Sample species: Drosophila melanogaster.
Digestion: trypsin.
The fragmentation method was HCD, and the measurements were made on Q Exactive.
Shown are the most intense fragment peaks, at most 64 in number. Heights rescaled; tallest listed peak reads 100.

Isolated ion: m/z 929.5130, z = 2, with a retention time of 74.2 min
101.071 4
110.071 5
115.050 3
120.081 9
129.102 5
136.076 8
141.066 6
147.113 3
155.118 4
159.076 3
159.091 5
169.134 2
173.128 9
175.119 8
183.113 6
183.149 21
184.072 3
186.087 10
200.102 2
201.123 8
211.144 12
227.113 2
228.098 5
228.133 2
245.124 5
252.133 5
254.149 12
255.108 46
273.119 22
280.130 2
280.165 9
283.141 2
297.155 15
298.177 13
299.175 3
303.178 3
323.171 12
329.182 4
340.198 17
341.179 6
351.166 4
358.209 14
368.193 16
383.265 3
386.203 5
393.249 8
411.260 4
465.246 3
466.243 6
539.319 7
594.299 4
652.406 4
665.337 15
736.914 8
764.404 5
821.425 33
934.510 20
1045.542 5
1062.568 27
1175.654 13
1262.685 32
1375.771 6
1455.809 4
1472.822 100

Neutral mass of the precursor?
1857.011 Da, where the mass equals 2 times (m/z − 1.00728).

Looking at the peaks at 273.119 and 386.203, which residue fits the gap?
That is a gap of 113.084, so it matches leucine or isoleucine (L/I) (residue mass 113.084).

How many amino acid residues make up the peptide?
18 residues in total.

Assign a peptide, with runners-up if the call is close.
GGASIPISIQLGVAQYQR
Conf.: high

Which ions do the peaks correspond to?
101.07 [immonium Q], 115.05 [b2], 136.08 [immonium Y], 141.07 [AS-H2O internal], 159.08 [AS internal], 173.13 [SI-CO internal], 175.12 [y1], 183.11 [SI-H2O internal], 183.15 [IP-CO internal], 186.09 [b3], 200.10 [AQ internal], 201.12 [SI internal], 211.14 [IP internal], 228.13 [GVA internal], 245.12 [a4], 255.11 [b4-H2O], 273.12 [b4], 280.17 [SIP-H2O internal], 298.18 [SIP internal], 303.18 [y2], 329.18 [SIQ internal], 358.21 [a5], 368.19 [b5-H2O], 386.20 [b5], 411.26 [SIPI internal], 465.25 [b6-H2O], 466.24 [y3], 539.32 [PISIQ internal], 594.30 [y4], 652.41 [PISIQL internal], 665.34 [y5], 736.91 [y13(2+)], 764.40 [y6], 821.43 [y7], 934.51 [y8], 1045.54 [y9-NH3], 1062.57 [y9], 1175.65 [y10], 1262.69 [y11], 1375.77 [y12], 1472.82 [y13]

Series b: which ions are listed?
b2, b3, b4 and b5.

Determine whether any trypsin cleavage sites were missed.
It has none.

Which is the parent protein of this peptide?
Nuclear RNA export factor 2 (nxf2, Q9VV73), residues 113 to 130.

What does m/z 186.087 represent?
m/z 186.087 is assigned as b3, that is, the first 3 residues (GGA), charge 1+.